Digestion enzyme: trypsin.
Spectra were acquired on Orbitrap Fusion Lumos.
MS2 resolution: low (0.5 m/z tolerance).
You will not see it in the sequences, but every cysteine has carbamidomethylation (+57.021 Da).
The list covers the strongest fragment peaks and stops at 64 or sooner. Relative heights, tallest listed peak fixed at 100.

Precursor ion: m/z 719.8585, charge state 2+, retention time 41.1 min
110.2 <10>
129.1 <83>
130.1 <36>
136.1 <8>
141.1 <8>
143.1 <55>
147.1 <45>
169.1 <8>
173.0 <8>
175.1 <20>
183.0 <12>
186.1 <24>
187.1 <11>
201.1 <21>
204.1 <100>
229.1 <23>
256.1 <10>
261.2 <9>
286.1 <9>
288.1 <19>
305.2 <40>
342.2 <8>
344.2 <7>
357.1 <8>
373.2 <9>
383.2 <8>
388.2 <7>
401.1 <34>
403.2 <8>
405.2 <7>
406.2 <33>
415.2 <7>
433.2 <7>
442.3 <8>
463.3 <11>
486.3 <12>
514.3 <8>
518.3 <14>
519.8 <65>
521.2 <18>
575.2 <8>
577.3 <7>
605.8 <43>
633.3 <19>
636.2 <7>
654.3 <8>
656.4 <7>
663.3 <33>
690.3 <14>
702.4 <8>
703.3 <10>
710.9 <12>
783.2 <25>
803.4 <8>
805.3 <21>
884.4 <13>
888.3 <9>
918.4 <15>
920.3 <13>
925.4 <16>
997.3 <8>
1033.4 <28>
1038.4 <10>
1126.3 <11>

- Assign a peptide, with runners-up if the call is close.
  IDGDLK(me)FDDTTGK
Assignment confidence: 90%

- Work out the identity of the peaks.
  204.1 -> y_2, 129.1 -> y_1-H2O, 519.8 -> y_9²⁺, 147.1 -> y_1, 605.8 -> y_11²⁺, 305.2 -> y_3, 401.1 -> b_4, 663.3 -> y_12²⁺, 406.2 -> y_4, 1033.4 -> b_9, 783.2 -> y_7, 186.1 -> y_2-H2O, 229.1 -> b_2, 201.1 -> a_2, 288.1 -> y_3-NH3, 521.2 -> y_5, 925.4 -> y_8, 918.4 -> b_8, 486.3 -> a_5, 710.9 -> p-H2O²⁺, 463.3 -> y_8²⁺, 1038.4 -> y_9, 373.2 -> a_4, 286.1 -> b_3, 803.4 -> b_7, 514.3 -> b_5, 577.3 -> y_10²⁺, 636.2 -> y_6, 388.2 -> y_4-H2O, 656.4 -> b_6